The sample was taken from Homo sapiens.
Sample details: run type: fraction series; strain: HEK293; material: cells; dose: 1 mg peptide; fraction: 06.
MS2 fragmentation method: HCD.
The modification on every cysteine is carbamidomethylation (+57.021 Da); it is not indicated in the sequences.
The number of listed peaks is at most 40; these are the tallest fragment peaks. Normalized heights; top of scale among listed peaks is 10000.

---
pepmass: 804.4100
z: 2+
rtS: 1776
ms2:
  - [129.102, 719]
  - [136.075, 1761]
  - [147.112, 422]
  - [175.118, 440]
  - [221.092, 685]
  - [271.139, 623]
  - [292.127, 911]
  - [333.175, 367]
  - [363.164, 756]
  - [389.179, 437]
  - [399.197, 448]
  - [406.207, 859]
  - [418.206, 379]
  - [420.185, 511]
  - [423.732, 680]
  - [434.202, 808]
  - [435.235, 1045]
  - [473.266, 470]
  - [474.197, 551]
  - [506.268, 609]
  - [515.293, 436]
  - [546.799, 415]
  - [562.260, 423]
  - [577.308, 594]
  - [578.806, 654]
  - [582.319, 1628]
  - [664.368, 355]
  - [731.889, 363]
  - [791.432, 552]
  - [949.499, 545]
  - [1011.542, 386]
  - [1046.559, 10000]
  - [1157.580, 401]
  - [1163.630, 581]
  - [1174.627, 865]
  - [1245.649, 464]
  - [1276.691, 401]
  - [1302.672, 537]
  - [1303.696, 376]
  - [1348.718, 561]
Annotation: 175.118 [y1] | 435.235 [y3] | 506.268 [y4] | 577.308 [y5] | 791.432 [y7] | 949.499 [y9] | 1046.559 [y10] | 1174.627 [y11] | 1245.649 [y12] | 1302.672 [y13] | 363.164 [b4] | 434.202 [b5] | 562.260 [b6] | 418.206 [y3-17] | 1157.580 [y11-17] | 578.806 [y11-18^2+] | 406.207 [a5] | 221.092 [int YG] | 292.127 [int AYG] | 420.185 [int YGAQ] | 136.075 [imm. Y]
Assignment: AAYGAQPSATLAAPYR (0.99)
Modifications: none
Calculated mass: 1606.8104 Da
Matched intensity: 70%
Cleavages seen: 10 of 15
Taxon: Homo sapiens
Precursor neutral mass: 1606.805 Da